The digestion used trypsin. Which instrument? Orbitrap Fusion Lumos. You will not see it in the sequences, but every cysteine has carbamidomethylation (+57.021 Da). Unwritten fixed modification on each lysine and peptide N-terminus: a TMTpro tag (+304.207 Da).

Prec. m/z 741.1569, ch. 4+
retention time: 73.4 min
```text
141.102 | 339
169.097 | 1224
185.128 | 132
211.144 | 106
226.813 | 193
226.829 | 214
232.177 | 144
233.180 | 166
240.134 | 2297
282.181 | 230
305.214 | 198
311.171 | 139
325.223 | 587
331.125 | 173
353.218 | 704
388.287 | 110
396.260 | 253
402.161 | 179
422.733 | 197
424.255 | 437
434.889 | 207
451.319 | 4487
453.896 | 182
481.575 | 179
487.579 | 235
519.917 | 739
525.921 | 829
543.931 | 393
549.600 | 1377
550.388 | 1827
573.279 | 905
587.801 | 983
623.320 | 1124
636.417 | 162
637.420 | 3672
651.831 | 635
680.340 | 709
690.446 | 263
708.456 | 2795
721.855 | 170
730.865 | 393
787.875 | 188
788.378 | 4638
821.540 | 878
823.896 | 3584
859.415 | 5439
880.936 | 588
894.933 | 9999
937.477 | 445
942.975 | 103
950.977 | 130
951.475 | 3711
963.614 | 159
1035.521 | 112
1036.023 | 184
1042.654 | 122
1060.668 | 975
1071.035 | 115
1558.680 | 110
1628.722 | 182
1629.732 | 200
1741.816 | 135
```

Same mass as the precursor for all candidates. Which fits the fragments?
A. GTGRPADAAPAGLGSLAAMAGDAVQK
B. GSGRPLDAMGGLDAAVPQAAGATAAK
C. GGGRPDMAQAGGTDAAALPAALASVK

GGGRPDMAQAGGTDAAALPAALASVK, labeled C. b and y ions matched to peaks: 1 for A, 1 for B and 20 for C.

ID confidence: high
Marked peaks: y1 (451.32) | y2 (550.39) | y3 (637.42) | y4 (708.46) | y5 (821.54) | y7 (963.61) | y8 (1060.67) | b6(2+) (422.73) | b9(2+) (587.80) | b10(2+) (623.32) | b11(2+) (651.83) | b12(2+) (680.34) | b13(2+) (730.87) | b14(2+) (788.38) | b15(2+) (823.90) | b16(2+) (859.42) | b17(2+) (894.93) | b18(2+) (951.48) | b20(2+) (1035.52) | b21(2+) (1071.04) | y4-H2O (690.45) | y8-H2O (1042.65) | b13-H2O(2+) (721.86) | int PA-CO (141.10) | int PA (169.10) | int AL (185.13) | int LP (211.14) | int PAA (240.13) | int ALP (282.18) | int GGTD (331.13) | int AALP (353.22) | int PAALA (424.26) | intact tag (305.21) | b20(2+) iso1 (1036.02)